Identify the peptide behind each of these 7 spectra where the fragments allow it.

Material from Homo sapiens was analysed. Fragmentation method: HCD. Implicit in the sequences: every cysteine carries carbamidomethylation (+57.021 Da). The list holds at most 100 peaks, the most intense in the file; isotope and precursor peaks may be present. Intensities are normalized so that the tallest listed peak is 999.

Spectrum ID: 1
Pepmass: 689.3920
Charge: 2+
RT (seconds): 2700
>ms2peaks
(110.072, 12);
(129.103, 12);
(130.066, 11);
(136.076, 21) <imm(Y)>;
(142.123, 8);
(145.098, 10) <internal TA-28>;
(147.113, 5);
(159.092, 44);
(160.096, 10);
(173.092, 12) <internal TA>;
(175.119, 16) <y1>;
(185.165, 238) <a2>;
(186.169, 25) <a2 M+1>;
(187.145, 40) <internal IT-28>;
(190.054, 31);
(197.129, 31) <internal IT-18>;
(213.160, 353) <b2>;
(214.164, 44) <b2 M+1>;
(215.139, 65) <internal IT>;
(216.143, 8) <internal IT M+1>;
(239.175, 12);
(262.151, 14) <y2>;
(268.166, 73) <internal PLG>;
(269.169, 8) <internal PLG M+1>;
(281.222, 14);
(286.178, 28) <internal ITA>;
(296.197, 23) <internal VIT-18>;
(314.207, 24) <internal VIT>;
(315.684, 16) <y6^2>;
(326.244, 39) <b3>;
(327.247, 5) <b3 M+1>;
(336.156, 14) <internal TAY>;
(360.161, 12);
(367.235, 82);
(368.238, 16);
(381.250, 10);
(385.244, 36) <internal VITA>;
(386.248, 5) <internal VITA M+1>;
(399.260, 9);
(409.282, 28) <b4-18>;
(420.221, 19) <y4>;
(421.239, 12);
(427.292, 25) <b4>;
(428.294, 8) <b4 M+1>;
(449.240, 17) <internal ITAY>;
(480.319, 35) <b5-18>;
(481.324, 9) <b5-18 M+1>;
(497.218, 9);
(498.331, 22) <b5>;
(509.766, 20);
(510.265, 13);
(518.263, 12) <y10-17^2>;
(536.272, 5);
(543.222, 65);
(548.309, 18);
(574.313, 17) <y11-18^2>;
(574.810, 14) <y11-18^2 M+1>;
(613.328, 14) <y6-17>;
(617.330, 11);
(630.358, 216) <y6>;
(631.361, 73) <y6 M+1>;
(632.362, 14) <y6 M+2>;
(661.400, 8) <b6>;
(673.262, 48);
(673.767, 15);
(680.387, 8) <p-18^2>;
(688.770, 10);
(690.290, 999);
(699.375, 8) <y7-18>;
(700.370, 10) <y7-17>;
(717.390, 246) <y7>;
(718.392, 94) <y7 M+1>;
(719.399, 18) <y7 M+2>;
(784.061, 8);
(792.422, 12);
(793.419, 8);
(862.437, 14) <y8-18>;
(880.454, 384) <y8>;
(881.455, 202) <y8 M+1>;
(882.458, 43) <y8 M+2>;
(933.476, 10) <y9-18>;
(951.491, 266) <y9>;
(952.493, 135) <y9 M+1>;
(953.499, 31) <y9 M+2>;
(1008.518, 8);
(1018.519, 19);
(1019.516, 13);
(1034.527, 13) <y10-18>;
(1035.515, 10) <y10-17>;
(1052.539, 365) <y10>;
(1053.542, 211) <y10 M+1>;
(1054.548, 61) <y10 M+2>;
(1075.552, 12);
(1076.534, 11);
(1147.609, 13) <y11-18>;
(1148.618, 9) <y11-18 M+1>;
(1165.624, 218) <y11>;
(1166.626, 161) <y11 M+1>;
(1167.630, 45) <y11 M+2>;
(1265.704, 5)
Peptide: IVITAYSPLGTSR
ID confidence: confident
Close rivals: none

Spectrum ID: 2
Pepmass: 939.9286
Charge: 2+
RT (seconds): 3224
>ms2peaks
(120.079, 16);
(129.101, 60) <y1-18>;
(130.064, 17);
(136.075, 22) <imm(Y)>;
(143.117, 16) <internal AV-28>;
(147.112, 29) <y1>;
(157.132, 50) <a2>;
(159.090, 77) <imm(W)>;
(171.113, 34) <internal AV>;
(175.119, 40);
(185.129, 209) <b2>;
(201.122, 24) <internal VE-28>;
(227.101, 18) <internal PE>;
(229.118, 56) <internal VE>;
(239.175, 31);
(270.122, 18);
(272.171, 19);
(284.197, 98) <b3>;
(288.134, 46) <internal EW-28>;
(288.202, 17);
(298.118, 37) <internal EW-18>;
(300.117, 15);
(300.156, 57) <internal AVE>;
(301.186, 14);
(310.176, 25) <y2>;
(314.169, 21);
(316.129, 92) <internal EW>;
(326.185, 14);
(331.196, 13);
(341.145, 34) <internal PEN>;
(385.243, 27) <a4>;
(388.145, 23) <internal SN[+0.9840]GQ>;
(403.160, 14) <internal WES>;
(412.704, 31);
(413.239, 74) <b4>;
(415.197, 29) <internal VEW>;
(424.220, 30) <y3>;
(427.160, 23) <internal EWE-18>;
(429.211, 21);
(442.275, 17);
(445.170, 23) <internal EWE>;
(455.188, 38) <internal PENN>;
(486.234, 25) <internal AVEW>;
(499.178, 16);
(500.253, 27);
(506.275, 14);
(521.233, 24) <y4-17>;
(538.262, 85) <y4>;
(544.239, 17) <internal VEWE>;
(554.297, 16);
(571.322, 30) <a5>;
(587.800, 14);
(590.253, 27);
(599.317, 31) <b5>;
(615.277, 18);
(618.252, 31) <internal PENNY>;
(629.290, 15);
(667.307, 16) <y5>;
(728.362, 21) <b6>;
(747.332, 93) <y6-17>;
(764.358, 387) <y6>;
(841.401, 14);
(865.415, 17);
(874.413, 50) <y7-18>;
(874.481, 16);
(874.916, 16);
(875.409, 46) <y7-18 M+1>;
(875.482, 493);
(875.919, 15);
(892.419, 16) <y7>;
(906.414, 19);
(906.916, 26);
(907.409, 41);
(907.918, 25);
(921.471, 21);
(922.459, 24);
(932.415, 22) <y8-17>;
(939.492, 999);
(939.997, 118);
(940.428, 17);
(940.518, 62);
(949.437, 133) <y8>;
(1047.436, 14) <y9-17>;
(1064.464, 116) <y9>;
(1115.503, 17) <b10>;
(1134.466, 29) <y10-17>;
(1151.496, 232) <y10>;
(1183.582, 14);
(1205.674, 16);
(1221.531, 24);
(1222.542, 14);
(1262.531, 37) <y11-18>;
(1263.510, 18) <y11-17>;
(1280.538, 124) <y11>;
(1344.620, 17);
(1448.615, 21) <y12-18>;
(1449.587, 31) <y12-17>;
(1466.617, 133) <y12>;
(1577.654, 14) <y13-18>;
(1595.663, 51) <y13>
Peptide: IAVEWESN[+0.9840]GQPENNYK
ID confidence: confident
Close rivals: none

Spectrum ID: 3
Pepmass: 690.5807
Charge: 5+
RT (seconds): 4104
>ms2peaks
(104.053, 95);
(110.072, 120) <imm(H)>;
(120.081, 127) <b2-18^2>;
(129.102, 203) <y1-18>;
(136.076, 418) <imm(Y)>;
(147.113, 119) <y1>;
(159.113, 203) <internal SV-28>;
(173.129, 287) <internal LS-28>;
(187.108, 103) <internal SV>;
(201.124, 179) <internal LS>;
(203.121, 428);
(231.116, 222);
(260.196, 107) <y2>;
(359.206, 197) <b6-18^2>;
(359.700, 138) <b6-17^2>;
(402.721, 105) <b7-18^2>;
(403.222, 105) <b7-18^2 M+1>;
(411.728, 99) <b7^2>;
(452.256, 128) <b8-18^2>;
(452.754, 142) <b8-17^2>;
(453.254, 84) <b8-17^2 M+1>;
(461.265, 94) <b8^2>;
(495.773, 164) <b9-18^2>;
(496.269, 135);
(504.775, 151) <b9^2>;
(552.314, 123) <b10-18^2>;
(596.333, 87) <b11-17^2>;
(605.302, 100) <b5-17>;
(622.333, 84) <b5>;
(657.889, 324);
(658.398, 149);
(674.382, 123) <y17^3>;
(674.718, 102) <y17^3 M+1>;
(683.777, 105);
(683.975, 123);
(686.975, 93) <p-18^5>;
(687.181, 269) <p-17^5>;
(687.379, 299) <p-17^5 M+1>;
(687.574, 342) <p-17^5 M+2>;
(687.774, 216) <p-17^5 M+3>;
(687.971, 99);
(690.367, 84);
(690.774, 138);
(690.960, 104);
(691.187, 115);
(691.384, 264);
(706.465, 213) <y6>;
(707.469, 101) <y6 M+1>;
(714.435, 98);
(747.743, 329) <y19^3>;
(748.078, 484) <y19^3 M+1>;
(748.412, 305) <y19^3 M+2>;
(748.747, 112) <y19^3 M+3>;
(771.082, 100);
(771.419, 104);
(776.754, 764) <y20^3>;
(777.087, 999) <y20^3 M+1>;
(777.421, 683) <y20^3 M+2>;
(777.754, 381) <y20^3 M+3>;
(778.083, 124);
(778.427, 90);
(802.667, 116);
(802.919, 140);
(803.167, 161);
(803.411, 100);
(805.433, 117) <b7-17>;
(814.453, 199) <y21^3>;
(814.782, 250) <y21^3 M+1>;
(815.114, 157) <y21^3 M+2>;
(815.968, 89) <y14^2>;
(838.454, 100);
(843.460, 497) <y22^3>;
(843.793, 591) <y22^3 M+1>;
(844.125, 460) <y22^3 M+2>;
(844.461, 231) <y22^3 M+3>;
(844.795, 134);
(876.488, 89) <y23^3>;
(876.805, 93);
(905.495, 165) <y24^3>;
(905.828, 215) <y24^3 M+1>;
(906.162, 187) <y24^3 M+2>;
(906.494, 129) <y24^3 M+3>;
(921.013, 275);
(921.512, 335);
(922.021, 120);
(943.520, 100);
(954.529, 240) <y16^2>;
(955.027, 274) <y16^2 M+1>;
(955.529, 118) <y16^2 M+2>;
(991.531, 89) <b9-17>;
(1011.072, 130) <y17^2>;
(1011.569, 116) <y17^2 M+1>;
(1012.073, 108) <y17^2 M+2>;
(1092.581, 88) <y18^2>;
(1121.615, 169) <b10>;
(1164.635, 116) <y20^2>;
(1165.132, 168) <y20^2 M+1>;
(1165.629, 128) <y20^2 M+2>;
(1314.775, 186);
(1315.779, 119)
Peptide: QKDHLLSVSLSGYINYLDRNNPSKPLHVIK
ID confidence: confident
Close rivals: none

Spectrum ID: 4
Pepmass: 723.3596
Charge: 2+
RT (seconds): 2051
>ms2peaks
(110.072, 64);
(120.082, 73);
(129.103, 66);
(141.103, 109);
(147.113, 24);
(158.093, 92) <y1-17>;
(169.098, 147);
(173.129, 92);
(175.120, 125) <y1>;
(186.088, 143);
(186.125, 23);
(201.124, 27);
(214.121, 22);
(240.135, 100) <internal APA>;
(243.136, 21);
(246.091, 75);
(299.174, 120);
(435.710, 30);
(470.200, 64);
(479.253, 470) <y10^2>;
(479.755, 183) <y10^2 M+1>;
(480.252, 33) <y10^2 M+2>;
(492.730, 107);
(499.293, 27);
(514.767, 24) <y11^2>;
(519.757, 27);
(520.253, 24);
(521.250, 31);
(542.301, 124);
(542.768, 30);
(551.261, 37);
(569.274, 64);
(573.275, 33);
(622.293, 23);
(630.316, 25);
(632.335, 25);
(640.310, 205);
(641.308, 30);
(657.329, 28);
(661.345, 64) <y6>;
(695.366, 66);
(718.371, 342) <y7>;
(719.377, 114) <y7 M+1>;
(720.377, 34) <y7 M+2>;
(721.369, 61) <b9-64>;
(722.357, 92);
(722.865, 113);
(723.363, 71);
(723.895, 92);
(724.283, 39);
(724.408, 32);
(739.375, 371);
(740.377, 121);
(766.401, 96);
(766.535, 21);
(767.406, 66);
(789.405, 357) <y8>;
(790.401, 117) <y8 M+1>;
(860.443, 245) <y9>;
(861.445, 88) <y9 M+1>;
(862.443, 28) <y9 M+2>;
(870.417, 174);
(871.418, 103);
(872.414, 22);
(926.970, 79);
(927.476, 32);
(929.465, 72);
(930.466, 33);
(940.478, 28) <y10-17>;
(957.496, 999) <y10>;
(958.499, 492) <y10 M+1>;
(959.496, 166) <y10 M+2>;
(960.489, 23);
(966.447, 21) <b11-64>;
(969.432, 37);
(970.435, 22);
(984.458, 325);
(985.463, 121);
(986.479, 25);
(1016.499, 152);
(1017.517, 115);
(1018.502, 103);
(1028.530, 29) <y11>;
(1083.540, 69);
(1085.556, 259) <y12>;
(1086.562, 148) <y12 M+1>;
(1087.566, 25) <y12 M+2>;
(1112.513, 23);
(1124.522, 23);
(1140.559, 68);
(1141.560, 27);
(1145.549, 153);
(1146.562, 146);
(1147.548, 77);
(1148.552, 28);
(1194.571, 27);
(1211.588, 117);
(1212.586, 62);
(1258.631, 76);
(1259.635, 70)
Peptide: M[+15.9949]NVGAPAAGMNAAVR
ID confidence: probable
Close rivals: none

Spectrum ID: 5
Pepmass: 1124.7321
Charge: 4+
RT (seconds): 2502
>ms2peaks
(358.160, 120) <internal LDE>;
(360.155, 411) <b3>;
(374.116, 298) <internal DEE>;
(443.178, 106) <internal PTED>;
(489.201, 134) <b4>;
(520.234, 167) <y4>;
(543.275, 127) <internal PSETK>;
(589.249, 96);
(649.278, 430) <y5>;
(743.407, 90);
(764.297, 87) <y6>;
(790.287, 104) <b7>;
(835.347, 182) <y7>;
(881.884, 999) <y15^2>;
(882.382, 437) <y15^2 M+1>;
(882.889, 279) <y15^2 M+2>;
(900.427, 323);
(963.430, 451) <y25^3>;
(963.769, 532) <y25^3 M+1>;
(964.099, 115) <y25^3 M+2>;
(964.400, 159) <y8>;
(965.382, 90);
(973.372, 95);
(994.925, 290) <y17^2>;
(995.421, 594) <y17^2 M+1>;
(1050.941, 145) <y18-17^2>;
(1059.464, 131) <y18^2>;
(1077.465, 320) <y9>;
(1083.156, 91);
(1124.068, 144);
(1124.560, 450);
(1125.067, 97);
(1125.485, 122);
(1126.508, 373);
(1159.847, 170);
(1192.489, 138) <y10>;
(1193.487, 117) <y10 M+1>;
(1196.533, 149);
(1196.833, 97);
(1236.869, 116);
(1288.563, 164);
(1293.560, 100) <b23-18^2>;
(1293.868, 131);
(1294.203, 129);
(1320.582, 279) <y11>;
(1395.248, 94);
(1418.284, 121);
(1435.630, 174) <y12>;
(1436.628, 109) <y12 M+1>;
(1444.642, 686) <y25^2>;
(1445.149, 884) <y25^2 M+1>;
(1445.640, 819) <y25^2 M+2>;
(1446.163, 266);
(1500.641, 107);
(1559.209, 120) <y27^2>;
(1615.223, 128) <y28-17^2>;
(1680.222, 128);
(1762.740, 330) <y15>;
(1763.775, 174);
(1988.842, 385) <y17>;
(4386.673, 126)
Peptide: MLDEEGDTQTEETQPSETKEVEPEPTEDKDLEADEEDTR with an M+1 precursor
ID confidence: probable
Close rivals: none

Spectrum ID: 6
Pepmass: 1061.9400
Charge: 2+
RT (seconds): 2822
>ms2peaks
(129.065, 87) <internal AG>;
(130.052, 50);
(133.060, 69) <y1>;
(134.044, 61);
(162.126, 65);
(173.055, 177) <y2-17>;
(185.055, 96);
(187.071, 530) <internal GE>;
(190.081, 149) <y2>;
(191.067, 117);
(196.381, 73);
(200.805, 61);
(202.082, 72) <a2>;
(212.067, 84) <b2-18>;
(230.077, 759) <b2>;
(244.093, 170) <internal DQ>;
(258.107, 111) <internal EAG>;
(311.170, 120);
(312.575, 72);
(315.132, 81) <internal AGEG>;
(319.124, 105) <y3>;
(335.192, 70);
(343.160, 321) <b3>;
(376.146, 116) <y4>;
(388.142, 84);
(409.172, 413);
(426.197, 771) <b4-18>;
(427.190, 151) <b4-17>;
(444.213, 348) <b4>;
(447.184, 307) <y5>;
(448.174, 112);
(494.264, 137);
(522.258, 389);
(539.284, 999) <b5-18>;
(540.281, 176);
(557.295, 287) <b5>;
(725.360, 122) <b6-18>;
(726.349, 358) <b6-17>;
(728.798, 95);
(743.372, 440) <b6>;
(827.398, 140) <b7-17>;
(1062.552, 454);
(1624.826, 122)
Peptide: DNLTLWTSDQQDEEAGEGN with an M+1 precursor
ID confidence: possible
Close rivals: DNLTLWTSDQQ[+0.9840]DEEAGEGN [unlikely]; DNLTLWTSDQ[+0.9840]QDEEAGEGN [unlikely]

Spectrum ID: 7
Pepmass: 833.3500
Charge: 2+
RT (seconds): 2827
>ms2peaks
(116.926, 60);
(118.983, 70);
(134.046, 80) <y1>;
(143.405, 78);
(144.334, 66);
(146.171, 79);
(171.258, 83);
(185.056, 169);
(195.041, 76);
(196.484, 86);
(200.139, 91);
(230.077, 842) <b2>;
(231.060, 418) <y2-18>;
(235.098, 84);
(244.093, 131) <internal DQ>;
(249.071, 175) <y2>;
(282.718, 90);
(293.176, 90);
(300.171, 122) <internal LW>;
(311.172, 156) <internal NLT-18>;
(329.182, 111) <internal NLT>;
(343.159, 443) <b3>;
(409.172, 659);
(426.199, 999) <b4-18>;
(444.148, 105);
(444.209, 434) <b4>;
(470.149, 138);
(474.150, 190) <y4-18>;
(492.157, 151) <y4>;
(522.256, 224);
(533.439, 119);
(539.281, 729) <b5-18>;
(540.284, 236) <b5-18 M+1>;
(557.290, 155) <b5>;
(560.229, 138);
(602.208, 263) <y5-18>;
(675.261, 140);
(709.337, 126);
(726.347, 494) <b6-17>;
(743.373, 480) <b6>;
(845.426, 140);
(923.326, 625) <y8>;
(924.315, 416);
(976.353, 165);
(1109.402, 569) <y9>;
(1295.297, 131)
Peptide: DNLTLWTSDQQDDD
ID confidence: confident
Close rivals: none